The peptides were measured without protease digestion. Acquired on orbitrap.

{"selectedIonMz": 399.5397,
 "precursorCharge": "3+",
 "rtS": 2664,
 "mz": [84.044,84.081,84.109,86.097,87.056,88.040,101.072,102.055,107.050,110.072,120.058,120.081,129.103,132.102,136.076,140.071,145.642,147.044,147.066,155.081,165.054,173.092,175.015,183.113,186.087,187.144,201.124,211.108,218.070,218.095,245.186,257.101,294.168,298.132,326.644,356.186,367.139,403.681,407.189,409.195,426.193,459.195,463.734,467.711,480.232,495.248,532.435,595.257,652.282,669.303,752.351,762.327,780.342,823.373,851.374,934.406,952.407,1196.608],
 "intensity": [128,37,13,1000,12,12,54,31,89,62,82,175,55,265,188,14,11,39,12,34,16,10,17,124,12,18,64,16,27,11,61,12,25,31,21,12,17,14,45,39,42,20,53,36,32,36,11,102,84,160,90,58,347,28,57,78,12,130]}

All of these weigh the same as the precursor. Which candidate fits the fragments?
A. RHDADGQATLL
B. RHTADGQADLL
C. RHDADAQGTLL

The answer is RHDADGQATLL, option A.

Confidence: 99%
Annotated peaks: imm. Q-17 (84.044), imm. L/I (86.097), imm. D (88.040), imm. Q (101.072), imm. H (110.072), y1 (132.102), internal AT-18 (155.081), internal AT (173.092), internal GQ (186.087), y2 (245.186), b2 (294.168), b5^2 (298.132), b6^2 (326.644), b3 (409.195), b8^2 (426.193), b9-18^2 (467.711), b4 (480.232), b5 (595.257), b6 (652.282), b7-18 (762.327), b7 (780.342), b8 (851.374), b9-18 (934.406), precursor (1196.608)